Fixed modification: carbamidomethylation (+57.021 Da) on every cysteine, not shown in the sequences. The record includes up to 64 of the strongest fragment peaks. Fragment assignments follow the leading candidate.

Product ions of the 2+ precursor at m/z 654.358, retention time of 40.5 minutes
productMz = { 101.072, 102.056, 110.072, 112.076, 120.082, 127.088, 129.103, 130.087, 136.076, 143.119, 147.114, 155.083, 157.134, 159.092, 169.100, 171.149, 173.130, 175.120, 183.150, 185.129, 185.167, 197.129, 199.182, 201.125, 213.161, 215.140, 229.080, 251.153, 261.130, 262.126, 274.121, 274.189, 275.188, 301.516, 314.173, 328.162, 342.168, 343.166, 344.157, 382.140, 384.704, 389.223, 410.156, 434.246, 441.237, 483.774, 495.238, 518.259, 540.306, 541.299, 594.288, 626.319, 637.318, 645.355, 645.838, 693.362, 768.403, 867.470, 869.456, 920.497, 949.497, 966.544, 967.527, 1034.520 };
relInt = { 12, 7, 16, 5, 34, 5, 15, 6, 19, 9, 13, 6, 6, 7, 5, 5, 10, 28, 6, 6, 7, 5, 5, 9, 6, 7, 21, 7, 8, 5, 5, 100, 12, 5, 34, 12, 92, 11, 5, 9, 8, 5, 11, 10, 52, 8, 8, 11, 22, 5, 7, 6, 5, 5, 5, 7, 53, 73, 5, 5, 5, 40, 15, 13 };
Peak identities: immonium E (102.06); immonium H (110.07); AL-CO internal (157.13); y1 (175.12); AL internal (185.13); LV-CO internal (185.17); LV internal (213.16); b2 (229.08); LH internal (251.15); y2 (274.19); a3 (314.17); y5²⁺ (328.16); b3 (342.17); HED internal (382.14); y6²⁺ (384.70); y7²⁺ (434.25); b4 (441.24); y8²⁺ (483.77); y4 (518.26); b5 (540.31); prec-H2O²⁺ (645.36); prec-NH3²⁺ (645.84); y6 (768.40); y7 (867.47); y8 (966.54); b9 (1034.52)
Candidate: [+27.9949]-EALVVLHEDVR [0.90]
PTMs: formylation on the N-terminus; Theoretical neutral mass: 1306.6881 Da; Cleavages seen: 8 of 10; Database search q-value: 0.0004; Source protein: Medium-chain acyl-CoA ligase ACSF2, mitochondrial (ACSF2, Q96CM8); Taxon: Homo sapiens; Precursor neutral mass: 1306.701 Da

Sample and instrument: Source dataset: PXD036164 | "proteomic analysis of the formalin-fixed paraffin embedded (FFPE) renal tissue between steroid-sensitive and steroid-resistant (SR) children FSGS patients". Taxonomy: Homo sapiens. Sample conditions: material: kidney biopsy, formalin-fixed paraffin-embedded; clinical group: focal segmental glomerulosclerosis (children). Cleavage enzyme: trypsin. The instrument was Q Exactive HF, and the fragmentation method was HCD.